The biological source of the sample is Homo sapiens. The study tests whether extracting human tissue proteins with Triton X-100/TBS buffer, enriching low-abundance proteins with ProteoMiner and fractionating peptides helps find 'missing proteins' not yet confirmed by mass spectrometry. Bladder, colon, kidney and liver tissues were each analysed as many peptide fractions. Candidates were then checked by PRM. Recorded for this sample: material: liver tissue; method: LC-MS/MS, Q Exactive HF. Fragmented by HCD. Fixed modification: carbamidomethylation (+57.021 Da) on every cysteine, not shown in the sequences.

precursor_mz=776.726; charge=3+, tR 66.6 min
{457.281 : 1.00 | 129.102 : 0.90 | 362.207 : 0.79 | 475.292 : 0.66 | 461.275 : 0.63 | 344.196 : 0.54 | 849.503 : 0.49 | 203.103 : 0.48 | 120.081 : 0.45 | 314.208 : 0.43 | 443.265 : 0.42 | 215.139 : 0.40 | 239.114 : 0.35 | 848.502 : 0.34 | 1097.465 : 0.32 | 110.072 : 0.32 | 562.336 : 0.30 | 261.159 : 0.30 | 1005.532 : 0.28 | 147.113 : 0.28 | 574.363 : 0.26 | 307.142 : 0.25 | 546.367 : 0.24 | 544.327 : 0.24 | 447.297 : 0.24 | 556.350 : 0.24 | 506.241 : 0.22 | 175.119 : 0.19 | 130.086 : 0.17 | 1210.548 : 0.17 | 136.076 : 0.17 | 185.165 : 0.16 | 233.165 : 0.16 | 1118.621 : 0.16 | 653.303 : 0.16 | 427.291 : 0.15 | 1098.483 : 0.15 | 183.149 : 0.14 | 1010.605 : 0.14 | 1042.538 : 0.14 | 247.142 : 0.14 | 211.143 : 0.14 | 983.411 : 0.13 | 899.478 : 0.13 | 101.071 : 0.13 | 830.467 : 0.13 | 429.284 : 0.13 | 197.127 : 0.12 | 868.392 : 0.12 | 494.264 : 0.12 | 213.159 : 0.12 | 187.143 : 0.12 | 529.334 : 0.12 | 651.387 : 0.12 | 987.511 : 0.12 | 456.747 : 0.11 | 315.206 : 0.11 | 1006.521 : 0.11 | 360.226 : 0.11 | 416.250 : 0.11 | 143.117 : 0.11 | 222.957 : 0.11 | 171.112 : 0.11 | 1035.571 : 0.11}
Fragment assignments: 147.11 (y1) | 307.14 (y2) | 506.24 (y4) | 653.30 (y5) | 868.39 (y7) | 983.41 (y8) | 1097.47 (y9) | 1210.55 (y10) | 239.11 (b2) | 562.34 (b5) | 1005.53 (b10) | 1118.62 (b11) | 129.10 (y1-H2O) | 130.09 (y1-NH3) | 544.33 (b5-H2O) | 987.51 (b10-H2O) | 494.26 (b10-H2O^2) | 101.07 (Q immonium) | 110.07 (H immonium) | 120.08 (F immonium)
Candidate: HTPLLPSTTGLLNDNTFAQCK
Confidence: 99%
Modifications: only the fixed ones
Bond coverage: 11 of 20
Protein: D-3-phosphoglycerate dehydrogenase (PHGDH, O43175)
Position in protein: 206-226
Taxon: Homo sapiens
Precursor neutral mass: 2327.156 Da
Residues the ladder does not order: H1-T2, P3-L5, P6-G10, N15-T16, A18-Q19